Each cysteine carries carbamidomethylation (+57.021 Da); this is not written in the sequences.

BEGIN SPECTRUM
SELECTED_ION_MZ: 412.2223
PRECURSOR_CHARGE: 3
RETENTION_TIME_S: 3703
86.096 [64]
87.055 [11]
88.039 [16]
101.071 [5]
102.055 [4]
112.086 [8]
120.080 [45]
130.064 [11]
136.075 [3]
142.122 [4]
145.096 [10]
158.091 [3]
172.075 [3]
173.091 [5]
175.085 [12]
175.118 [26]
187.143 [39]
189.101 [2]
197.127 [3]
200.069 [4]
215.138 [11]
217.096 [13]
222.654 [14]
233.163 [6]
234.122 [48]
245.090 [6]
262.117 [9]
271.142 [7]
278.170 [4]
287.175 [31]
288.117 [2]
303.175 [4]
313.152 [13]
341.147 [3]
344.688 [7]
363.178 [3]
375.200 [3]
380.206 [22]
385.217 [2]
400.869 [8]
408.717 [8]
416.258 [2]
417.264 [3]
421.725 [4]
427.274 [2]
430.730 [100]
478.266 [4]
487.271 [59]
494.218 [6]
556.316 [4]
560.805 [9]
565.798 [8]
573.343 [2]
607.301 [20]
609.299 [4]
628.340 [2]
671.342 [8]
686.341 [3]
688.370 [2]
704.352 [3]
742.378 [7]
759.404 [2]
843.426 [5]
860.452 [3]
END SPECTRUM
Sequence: not identified
Neutral mass: 1233.645 Da

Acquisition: Species: Sparus aurata. Conditions of this sample: material: skin mucus; treatment: hypoxia. Protein cleavage by trypsin. Spectra were acquired on Q Exactive.